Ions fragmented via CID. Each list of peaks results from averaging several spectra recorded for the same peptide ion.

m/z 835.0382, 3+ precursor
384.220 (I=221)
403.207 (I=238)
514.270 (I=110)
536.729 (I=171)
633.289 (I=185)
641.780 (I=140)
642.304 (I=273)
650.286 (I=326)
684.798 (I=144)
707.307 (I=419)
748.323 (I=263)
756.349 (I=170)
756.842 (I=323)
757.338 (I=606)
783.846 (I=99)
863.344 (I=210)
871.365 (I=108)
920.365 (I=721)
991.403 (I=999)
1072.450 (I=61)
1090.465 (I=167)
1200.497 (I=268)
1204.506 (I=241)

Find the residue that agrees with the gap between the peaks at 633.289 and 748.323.
That is a gap of 115.034, so it matches aspartate (D) (residue mass 115.027).

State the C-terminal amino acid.
Arginine, i.e. R.

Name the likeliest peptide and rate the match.
#1 AAQLEENDGGSQVNVAGDDETPMR | 0.99

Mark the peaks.
403.207 [y3], 633.289 [y5], 748.323 [y6], 863.344 [y7], 920.365 [y8], 991.403 [y9], 1090.465 [y10], 1204.506 [y11], 384.220 [b4], 642.304 [b6], 756.349 [b7], 871.365 [b8], 1072.450 [b11], 1200.497 [b12], 536.729 [y10-H2O 2+], 707.307 [y13-H2O 2+]

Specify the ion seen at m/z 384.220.
The ion at m/z 384.220 is b4, corresponding to the first 4 residues (AAQL), charge 1+.

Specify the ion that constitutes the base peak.
m/z 991.403 is due to y9, that is, the last 9 residues (AGDDETPMR), charge 1+.

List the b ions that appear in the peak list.
b4, b6, b7, b8, b11 and b12.